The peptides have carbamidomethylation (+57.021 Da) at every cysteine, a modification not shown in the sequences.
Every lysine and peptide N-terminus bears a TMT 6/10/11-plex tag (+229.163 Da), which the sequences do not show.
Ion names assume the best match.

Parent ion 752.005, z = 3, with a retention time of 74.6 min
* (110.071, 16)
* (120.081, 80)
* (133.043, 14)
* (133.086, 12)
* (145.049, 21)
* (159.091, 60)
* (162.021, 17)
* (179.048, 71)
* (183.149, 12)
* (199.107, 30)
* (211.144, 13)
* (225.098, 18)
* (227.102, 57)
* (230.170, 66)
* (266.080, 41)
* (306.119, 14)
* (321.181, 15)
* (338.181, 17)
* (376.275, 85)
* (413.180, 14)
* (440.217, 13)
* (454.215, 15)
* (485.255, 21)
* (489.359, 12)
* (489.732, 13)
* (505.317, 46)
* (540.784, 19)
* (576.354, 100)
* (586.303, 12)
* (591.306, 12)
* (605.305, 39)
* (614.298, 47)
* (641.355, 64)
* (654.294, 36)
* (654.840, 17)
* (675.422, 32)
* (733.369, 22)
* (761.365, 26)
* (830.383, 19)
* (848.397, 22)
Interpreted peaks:
179.048 y1 +C
266.080 y2 +S
454.215 b6++
489.732 b7++ +A
654.294 b10++ +AEE
641.355 b4-H3PO4
321.181 b4-H3PO4++
540.784 b9-H3PO4++
605.305 b10-H3PO4++
654.840 b11-H3PO4++
413.180 internal-PEW
133.043 imm C(cam)
159.091 imm W
230.170 cleaved tag
First choice: DRAS[Phospho]PAAAEEVVPEWASC [0.90]
Chemical formula: C90[13C]4H146N24[15N]O35PS | Monoisotopic mass: 2252.9976 Da | Backbone bonds with an ion: 5 of 17 | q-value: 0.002 | From protein: Synaptopodin (SYNPO, Q8N3V7) | Residues: 682-699 | Protein's organism: Homo sapiens | Observed mass: 2252.993 Da | Termini: one end was not made by the enzyme | Order not shown by the fragments: D1-A6, A8-E10, V11-A16

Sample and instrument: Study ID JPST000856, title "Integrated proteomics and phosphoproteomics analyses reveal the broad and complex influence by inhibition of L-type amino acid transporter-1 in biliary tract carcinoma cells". The biological material was derived from Homo sapiens. Conditions of this sample: strain: KKU-100; material: biliary tract cancer cells; extract: IMAC phosphopeptide enrichment. Digestion protease: trypsin. The experiment used Q Exactive as its mass spectrometer.